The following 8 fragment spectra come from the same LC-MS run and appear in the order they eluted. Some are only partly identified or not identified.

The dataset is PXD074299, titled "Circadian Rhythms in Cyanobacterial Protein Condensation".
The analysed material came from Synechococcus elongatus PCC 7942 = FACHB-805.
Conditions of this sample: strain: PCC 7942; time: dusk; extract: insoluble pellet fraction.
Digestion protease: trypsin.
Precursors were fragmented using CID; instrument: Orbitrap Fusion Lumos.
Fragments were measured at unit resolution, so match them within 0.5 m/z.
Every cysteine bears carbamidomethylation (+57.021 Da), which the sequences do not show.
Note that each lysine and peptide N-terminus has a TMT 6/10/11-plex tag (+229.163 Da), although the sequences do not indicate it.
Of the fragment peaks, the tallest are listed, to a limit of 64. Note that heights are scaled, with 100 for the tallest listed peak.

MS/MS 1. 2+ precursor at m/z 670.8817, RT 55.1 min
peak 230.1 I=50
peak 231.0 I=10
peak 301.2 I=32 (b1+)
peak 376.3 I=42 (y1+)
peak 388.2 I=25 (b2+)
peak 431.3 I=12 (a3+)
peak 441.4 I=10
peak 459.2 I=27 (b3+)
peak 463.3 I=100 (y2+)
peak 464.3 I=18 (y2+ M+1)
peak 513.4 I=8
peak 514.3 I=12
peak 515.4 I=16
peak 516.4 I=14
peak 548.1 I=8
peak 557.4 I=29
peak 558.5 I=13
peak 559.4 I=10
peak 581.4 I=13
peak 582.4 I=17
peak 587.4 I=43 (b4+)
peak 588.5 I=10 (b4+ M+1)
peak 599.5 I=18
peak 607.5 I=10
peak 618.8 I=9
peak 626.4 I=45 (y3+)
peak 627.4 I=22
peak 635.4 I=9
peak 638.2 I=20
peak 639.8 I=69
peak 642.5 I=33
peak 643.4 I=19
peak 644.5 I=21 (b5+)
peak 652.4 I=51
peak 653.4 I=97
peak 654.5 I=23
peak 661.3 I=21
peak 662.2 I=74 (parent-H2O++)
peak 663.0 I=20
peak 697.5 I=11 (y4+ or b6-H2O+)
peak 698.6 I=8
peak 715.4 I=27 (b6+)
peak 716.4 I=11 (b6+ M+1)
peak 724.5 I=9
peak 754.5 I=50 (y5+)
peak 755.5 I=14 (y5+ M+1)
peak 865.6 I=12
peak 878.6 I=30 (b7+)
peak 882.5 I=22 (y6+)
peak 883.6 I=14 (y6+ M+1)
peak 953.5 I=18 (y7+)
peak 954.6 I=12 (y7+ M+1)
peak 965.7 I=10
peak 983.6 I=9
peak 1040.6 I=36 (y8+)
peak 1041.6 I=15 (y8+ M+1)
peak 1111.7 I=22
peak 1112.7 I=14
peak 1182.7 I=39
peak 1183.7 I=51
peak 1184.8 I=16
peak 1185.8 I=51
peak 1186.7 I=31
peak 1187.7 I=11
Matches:
#1 ASAQGAYSK 99%
Share of listed intensity explained: 44% | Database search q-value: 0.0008

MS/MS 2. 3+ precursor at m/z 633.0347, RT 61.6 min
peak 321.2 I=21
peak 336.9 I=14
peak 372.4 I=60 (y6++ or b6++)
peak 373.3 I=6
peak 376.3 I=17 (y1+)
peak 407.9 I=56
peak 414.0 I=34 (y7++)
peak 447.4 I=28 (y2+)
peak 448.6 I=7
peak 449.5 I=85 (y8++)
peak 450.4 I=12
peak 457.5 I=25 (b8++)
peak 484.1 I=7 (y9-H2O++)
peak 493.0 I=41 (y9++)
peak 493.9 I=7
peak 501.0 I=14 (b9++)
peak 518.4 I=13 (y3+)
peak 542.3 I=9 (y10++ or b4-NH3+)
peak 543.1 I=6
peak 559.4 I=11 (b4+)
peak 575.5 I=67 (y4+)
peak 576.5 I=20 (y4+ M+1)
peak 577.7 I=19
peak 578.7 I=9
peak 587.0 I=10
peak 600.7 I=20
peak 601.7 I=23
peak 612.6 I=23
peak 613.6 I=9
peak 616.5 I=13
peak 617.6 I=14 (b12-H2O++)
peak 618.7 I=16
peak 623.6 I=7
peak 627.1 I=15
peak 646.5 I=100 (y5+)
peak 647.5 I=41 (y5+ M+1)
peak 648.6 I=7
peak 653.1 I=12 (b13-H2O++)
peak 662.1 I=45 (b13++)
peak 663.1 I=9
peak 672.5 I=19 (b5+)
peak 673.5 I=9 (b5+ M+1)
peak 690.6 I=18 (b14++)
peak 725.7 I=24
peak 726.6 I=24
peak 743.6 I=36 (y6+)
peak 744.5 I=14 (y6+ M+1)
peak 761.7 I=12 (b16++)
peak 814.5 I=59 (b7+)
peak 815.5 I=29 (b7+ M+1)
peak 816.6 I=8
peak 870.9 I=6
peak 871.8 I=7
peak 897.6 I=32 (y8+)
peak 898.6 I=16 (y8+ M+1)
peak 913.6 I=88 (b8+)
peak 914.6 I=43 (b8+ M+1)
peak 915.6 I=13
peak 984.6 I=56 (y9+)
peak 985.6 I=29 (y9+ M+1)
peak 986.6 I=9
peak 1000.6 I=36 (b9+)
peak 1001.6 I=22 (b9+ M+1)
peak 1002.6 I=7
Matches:
#1 SQGGIAAVSAT(-18.01)PAGAAK 85%
Share of listed intensity explained: 74% | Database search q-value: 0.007

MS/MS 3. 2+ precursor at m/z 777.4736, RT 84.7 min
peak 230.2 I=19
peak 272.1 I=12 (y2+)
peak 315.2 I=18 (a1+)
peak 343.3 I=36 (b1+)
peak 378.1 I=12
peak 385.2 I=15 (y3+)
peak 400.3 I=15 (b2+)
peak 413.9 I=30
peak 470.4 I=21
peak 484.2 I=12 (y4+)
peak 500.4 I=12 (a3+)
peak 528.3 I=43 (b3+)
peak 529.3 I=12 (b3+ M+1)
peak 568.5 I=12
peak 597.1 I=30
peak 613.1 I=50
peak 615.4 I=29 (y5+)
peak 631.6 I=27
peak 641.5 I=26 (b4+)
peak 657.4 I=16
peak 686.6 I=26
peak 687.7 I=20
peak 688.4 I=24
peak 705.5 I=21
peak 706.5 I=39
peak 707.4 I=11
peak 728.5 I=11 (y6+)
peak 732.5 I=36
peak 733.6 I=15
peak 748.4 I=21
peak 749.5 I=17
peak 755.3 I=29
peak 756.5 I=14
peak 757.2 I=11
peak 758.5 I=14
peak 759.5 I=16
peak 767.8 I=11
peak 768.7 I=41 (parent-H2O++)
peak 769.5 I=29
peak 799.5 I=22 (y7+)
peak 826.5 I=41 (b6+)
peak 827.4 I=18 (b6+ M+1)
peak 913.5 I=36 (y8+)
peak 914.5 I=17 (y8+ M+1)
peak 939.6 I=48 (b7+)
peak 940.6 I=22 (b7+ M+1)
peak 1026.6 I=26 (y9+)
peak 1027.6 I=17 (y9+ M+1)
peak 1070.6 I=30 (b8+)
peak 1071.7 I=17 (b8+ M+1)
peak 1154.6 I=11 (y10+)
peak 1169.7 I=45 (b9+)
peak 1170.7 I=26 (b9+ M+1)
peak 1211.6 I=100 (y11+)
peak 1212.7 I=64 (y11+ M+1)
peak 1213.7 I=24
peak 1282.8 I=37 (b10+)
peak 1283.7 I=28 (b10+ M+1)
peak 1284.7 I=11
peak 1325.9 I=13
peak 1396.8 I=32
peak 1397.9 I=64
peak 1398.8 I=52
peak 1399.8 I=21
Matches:
#1 IGQLNAIMVIPR 99%
Share of listed intensity explained: 53% | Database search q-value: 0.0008

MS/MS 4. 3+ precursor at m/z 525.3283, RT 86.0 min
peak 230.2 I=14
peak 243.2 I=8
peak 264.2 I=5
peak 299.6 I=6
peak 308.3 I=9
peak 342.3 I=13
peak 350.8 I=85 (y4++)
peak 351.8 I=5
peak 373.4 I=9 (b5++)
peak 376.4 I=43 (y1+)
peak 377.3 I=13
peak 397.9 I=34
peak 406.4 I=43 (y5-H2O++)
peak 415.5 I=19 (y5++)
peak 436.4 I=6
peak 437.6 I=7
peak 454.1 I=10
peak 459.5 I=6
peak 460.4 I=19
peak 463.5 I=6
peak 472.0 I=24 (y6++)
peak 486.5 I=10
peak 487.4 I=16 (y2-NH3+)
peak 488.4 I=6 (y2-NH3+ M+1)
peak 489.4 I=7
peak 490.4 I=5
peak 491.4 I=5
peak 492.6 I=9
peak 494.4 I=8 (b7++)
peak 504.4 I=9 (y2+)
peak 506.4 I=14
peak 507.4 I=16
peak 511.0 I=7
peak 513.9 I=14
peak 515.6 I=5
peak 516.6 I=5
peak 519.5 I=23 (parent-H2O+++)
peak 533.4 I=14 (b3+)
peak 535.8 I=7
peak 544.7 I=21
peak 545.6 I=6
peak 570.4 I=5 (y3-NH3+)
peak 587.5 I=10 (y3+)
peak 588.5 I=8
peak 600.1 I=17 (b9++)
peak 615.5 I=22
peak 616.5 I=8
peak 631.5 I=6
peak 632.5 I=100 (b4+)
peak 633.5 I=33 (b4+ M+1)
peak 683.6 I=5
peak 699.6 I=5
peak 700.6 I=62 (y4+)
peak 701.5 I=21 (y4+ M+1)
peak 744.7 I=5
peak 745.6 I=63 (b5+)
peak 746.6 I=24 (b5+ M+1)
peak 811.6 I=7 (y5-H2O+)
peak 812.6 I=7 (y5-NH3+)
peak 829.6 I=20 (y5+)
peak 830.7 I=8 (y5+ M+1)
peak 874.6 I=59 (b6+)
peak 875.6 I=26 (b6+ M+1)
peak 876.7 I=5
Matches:
#1 FVGVLELT(-18.01)QK 90%
Share of listed intensity explained: 68% | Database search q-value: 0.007

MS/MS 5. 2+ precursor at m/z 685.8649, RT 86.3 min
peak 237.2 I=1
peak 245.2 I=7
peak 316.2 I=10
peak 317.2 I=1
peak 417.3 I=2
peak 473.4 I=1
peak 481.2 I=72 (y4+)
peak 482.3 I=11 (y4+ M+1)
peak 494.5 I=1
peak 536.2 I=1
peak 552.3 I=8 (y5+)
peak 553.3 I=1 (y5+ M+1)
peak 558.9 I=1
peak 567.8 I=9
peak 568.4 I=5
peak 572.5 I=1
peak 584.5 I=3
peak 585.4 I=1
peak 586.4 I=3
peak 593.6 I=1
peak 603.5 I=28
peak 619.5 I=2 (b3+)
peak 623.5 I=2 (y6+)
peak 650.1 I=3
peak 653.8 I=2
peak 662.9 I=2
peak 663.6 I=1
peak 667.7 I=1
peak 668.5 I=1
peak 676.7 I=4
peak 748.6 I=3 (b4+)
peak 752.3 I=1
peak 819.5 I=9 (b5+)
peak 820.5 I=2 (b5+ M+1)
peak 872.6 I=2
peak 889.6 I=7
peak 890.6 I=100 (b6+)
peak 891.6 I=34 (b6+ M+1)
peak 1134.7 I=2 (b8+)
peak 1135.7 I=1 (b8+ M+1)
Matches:
#1 LLYEAAPM(+15.99)AF 95%
Share of listed intensity explained: 71% | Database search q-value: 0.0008

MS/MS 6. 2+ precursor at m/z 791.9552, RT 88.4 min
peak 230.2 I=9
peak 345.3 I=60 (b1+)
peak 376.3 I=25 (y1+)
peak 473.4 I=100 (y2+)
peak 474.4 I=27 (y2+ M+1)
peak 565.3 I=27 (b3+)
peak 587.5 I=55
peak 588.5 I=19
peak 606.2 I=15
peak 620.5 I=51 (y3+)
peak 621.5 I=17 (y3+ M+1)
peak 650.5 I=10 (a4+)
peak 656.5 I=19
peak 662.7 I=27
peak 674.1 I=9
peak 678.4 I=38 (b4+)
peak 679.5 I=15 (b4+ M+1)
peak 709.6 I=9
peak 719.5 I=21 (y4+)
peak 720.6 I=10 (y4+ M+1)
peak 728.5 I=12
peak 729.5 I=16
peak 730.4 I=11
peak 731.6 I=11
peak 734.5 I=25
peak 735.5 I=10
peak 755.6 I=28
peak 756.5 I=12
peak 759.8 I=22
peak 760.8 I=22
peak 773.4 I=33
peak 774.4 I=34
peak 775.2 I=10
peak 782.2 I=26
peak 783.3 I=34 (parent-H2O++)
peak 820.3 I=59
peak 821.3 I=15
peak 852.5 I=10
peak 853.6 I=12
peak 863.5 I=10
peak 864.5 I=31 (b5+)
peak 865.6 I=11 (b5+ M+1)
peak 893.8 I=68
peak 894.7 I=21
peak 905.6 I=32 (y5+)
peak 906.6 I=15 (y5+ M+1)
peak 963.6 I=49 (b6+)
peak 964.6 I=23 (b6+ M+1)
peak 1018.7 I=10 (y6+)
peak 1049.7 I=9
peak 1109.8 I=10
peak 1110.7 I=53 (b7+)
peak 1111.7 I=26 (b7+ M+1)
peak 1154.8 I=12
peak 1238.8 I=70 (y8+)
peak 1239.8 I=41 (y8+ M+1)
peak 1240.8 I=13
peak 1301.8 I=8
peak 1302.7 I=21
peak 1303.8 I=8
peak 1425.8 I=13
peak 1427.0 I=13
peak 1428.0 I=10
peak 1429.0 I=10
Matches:
#1 N(+0.98)GYIWVFPK 99%
Share of listed intensity explained: 51% | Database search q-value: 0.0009

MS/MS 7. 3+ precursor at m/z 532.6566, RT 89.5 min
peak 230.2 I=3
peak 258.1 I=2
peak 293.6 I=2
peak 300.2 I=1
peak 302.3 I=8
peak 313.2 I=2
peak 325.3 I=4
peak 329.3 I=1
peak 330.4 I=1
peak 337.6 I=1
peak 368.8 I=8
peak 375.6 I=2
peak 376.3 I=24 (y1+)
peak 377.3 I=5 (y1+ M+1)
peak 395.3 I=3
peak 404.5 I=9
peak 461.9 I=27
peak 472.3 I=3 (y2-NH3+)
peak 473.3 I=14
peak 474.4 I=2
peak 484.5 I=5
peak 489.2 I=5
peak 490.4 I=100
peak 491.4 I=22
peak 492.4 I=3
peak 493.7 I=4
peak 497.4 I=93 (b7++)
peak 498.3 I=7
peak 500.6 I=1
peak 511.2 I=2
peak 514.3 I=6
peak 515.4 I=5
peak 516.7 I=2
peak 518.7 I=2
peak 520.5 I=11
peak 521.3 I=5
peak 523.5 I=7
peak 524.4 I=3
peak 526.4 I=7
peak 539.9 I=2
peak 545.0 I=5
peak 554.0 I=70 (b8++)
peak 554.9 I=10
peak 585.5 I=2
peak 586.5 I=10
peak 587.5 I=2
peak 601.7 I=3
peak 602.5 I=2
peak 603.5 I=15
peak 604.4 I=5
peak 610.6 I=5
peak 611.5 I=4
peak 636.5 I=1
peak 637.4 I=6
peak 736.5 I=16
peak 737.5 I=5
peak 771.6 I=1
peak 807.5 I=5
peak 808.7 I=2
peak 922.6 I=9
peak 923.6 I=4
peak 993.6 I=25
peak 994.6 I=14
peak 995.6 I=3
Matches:
#1 YRTQ(+0.98)TGGLLK 75%
#2 YRTQTGGLLK selected as M+1 10%
Either deamidation, or the instrument picked a heavier isotope.

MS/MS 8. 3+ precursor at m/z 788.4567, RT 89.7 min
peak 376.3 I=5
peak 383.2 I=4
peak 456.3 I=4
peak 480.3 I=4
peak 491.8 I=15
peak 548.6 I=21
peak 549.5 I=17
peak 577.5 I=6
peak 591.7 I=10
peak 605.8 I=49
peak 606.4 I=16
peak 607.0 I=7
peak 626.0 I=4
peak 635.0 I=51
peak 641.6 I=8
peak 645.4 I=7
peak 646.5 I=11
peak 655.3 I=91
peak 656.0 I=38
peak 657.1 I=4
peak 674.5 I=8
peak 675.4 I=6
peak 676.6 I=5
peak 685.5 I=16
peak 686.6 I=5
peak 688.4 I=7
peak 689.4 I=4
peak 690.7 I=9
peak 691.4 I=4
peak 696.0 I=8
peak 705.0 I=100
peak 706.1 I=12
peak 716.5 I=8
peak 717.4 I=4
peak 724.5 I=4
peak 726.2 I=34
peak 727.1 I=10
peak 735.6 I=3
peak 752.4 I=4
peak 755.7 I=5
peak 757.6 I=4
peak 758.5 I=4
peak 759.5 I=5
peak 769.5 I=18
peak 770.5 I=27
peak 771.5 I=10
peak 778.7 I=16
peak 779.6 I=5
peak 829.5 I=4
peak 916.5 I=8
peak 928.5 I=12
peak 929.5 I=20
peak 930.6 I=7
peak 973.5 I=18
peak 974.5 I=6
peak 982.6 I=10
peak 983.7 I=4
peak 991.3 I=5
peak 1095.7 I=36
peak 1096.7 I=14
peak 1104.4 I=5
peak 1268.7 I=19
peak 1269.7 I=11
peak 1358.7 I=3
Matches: unidentified